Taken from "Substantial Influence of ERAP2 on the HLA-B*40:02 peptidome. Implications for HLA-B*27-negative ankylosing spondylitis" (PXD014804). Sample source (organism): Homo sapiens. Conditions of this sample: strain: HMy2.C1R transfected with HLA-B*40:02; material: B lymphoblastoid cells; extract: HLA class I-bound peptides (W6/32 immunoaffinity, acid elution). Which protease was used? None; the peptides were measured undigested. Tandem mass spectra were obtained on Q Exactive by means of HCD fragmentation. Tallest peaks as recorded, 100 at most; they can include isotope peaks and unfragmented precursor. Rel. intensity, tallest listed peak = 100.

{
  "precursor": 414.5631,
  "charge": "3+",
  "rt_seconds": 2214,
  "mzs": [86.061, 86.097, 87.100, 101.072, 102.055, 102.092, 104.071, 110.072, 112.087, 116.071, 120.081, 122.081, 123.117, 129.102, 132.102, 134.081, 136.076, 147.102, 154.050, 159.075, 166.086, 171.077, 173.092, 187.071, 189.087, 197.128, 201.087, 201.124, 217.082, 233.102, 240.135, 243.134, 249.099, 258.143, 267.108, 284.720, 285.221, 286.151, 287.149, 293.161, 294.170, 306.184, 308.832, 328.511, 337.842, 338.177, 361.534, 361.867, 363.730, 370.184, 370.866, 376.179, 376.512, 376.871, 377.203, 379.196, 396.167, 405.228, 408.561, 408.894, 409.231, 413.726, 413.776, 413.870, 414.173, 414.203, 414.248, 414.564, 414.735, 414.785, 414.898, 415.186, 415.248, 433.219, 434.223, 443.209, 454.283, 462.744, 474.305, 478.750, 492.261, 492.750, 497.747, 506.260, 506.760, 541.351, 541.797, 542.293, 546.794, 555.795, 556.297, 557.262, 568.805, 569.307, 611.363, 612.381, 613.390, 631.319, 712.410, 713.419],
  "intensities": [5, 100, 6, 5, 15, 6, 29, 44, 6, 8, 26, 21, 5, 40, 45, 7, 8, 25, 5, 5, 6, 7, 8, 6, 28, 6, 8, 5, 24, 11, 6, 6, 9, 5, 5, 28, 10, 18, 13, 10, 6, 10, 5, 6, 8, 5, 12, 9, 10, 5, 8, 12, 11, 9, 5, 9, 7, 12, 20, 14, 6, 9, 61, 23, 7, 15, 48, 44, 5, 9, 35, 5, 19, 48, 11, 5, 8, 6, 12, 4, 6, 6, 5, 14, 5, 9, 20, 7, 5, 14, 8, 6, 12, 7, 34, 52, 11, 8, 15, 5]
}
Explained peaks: 132.102 -> y1, 474.305 -> y4, 611.363 -> y5, 306.184 -> y5 2+, 712.410 -> y6, 286.151 -> b2, 433.219 -> b3, 631.319 -> b5, 462.744 -> b7 2+, 506.260 -> b8 2+, 555.795 -> b9 2+, 376.179 -> b6-NH3 2+, 497.747 -> b8-NH3 2+, 546.794 -> b9-H2O 2+, 408.561 -> parent-H2O 3+, 414.564 -> parent 3+, 86.097 -> immonium L/I, 102.055 -> immonium E, 110.072 -> immonium H, 112.087 -> immonium R-NH3, 120.081 -> immonium F, 87.100 -> immonium L/I iso1, 408.894 -> parent-H2O 3+ iso1, 409.231 -> parent-H2O 3+ iso2, 414.898 -> parent 3+ iso1, 434.223 -> b3 iso1, 506.760 -> b8 2+ iso1, 556.297 -> b9 2+ iso1, 713.419 -> y6 iso1
Putative peptide: REFPTHRSVL 99%
Theoretical neutral mass: 1240.6677 Da | Explained intensity: 41% | Cleavages seen: 8 of 9 | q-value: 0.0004 | Protein match: Zinc finger and BTB domain-containing protein 7A (ZBTB7A, O95365) | Location: 43-52 | Species: Homo sapiens | Observed mass: 1240.667 Da | Stretches of unproven order: R1-E2